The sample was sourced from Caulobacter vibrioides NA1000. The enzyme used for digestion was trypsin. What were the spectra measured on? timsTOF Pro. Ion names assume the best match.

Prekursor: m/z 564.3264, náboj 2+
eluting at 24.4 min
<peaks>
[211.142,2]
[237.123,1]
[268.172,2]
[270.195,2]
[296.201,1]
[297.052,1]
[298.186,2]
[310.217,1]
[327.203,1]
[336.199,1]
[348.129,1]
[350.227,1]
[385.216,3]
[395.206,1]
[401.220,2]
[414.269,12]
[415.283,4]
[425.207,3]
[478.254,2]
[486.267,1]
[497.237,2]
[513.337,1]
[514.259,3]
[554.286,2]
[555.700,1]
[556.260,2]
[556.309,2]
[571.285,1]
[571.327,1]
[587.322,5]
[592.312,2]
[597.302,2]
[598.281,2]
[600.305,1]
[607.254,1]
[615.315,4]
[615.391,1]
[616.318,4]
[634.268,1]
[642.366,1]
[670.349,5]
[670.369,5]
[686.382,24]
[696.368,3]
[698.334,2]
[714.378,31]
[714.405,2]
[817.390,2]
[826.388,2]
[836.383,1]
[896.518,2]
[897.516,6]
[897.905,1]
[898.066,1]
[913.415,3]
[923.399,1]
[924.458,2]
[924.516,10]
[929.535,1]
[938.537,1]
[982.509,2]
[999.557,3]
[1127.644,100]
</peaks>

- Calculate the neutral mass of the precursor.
  Subtract 1.00728 from the m/z and multiply the result by 2: 1126.638 Da.

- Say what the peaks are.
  {"414.269": "y4", "513.337": "y5", "486.267": "y9^2", "270.195": "b2", "385.216": "b3", "514.259": "b4", "615.315": "b5", "714.378": "b6", "924.516": "b8", "497.237": "b4-NH3", "597.302": "b5-H2O", "598.281": "b5-NH3", "696.368": "b6-H2O", "686.382": "a6", "896.518": "a8", "1127.644": "p"}

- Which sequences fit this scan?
  1. RLDETVPIGK (99%)

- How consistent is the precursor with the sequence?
  Calculated m/z 564.3246 implies an error of +3.2 ppm.